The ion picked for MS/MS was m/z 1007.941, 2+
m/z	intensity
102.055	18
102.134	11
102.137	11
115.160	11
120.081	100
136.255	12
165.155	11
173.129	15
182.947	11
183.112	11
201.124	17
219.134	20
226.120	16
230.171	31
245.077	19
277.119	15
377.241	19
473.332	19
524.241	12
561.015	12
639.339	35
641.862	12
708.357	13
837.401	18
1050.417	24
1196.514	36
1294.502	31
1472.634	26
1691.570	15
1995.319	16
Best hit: [+229.1629]-FFDS[+79.9663]EDEDFEILSL
Confidence: almost certain, 99%
PTMs: a TMT 6/10/11-plex tag on the N-terminus and phosphorylation on S4; Molecular formula: C86[13C]4H129N15[15N]O34P; Monoisotopic mass: 2013.8699 Da; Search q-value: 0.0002; Protein: Cysteine protease ATG4B (Atg4b, A0A0G2QC33); Position in protein: 380-393; Taxon: Rattus norvegicus; Observed mass: 2013.867 Da; Order not fixed by the main ion series: F2-D3, S4-D6, E7-L12, S13-L14
Annotated peaks:
219.134 y(2)
377.241 b(1)
639.339 b(3)
1050.417 b(6)
201.124 y(2)-H2O
708.357 b(4)-H3PO4
837.401 b(5)-H3PO4
1196.514 b(8)-H3PO4
1472.634 b(10)-H3PO4
245.077 int. ED
277.119 int. FE
102.055 immonium E
120.081 immonium F
230.171 intact tag

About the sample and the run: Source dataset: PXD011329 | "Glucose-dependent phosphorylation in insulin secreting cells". This one is from Rattus norvegicus. Experimental condition: strain: INS-1E; material: cell lysate; medium: Krebs-Ringer bicarbonate HEPES buffer; extract: TiO2 phosphopeptide-enriched; multiplexed conditions: high glucose 16.7 mM and low glucose 2.5 mM at 5, 30 and 60 min. Protein digestion was performed with trypsin. Note that the instrument was LTQ Orbitrap Elite.